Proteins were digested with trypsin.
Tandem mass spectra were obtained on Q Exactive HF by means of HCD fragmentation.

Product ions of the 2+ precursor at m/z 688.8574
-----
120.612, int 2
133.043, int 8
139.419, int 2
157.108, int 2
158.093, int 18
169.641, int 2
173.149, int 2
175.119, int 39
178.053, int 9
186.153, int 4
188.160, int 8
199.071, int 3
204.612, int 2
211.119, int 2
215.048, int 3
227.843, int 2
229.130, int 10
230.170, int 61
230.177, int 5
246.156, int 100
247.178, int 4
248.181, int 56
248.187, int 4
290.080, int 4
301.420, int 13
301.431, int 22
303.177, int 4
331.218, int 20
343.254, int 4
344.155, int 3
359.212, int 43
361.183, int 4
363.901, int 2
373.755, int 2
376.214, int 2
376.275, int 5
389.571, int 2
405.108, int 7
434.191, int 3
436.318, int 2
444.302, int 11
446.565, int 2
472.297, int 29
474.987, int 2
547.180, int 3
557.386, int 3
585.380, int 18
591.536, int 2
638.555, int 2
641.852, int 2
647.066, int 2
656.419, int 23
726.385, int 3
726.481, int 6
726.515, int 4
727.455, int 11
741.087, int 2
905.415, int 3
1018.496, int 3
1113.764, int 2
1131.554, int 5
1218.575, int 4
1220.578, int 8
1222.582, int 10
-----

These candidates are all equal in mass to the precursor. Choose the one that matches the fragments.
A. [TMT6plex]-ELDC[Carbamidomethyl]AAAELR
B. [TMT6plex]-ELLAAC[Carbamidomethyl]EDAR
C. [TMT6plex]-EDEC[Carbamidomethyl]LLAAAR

The answer is B.

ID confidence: 0.99
Matched peaks:
y1: 175.119
y2: 246.156
y3: 361.183
y8: 905.415
y9: 1018.496
b1: 359.212
b2: 472.297
b3: 585.380
b4: 656.419
b5: 727.455
b8: 1131.554
y1-H2O: 157.108
y1-NH3: 158.093
y2-NH3: 229.130
y3-NH3: 344.155
a1: 331.218
a2: 444.302
a3: 557.386
int C[Carbamidomethyl]E: 290.080
int C[Carbamidomethyl]ED: 405.108
imm. C(cam): 133.043
intact tag: 230.170